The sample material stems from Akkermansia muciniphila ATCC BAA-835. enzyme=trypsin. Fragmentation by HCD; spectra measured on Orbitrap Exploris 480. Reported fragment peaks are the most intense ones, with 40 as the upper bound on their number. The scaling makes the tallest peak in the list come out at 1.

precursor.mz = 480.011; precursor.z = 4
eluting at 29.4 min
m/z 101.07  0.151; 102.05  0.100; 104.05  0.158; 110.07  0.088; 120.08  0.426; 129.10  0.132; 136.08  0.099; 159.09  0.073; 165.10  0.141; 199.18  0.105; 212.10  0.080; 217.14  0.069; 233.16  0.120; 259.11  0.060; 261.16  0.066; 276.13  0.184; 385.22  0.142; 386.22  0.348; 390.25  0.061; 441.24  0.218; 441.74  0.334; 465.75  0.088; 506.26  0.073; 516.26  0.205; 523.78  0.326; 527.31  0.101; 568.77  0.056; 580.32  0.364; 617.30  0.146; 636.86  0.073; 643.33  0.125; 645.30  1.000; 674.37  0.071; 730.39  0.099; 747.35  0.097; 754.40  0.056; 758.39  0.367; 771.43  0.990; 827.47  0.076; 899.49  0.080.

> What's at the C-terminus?
K (lysine).

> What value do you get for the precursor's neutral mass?
1916.015 Da [(m/z − 1.00728) × 4].

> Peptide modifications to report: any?
No modification to report.

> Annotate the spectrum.
390.25,y3
527.31,y4
674.37,y5
771.43,y6
386.22,y6²⁺
899.49,y7
523.78,y8²⁺
580.32,y9²⁺
636.86,y10²⁺
385.22,b3
516.26,b4
645.30,b5
758.39,b6
129.10,y1-H2O
754.40,y6-NH3
441.24,y7-H2O²⁺
441.74,y7-NH3²⁺
617.30,a5
233.16,internal LF-CO
261.16,internal LF
276.13,internal FQ
101.07,Imm-Q
102.05,Imm-E
104.05,Imm-M
110.07,Imm-H
120.08,Imm-F

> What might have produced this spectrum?
IRDMEILFQPFHSRK (99%)

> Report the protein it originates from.
12-oxophytodienoate reductase (CXU09_09265, A0AAP8NK70), residues 9 to 23; the same sequence is also encoded elsewhere (other genes: 2).